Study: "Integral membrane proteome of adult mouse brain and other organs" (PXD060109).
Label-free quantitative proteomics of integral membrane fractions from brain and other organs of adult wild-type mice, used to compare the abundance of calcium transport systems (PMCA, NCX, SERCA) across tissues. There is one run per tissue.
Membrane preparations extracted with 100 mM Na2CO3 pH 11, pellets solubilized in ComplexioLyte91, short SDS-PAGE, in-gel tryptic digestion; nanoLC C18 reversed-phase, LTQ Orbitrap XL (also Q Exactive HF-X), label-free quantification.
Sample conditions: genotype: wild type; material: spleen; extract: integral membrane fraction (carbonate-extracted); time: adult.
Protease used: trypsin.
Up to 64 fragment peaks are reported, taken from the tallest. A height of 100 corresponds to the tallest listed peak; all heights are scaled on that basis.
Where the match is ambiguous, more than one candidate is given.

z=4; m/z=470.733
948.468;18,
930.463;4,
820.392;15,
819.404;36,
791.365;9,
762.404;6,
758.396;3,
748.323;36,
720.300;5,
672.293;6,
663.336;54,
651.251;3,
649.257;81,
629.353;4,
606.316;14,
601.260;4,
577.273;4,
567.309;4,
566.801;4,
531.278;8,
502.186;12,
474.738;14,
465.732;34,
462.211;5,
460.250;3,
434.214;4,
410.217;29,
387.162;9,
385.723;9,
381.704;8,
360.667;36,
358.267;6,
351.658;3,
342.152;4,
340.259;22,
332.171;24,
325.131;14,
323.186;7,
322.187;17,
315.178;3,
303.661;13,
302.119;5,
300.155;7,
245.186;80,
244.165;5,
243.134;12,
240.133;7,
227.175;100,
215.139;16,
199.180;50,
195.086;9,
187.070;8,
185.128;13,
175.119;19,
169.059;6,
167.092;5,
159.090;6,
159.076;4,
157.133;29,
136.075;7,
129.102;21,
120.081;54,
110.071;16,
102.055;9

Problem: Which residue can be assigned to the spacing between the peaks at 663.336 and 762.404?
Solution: The interval measures 99.068 and matches valine (V), residue mass 99.068.

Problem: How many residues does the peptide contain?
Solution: Residue count: 16.

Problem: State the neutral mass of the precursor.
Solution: In daltons, 1878.903, from (m/z − 1.00728) × 4.

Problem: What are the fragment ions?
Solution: immonium E 102.055, immonium H 110.071, immonium F 120.081, internal AL-CO 157.133, internal EG-CO 159.076, internal GH-CO 167.092, internal EG-H2O 169.059, y1 175.119, internal AL 185.128, internal EG 187.070, internal GH 195.086, internal LE-CO 215.139, internal LE 243.134, internal LEG 300.155, y4++ 303.661, y2 322.187, b5++ 325.131, y5++ 332.171, y6++ 381.704, internal DRD 387.162, y7++ 410.217, y8-H2O++ 465.732, y8++ 474.738, internal DRDD 502.186, y9++ 531.278, y10++ 566.801, y4 606.316, b5 649.257, y5 663.336, b6 748.323, y6 762.404, y8-H2O 930.463, y8 948.468

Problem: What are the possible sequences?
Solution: FDRDDVALEGVGHFFR (confidence 0.99)

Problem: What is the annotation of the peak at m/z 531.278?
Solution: The signal at m/z 531.278 corresponds to y9++, namely the last 9 residues (LEGVGHFFR), charge 2+.

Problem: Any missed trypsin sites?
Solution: Uncut after R3; total 1.

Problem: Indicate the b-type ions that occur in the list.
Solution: b5 and b6.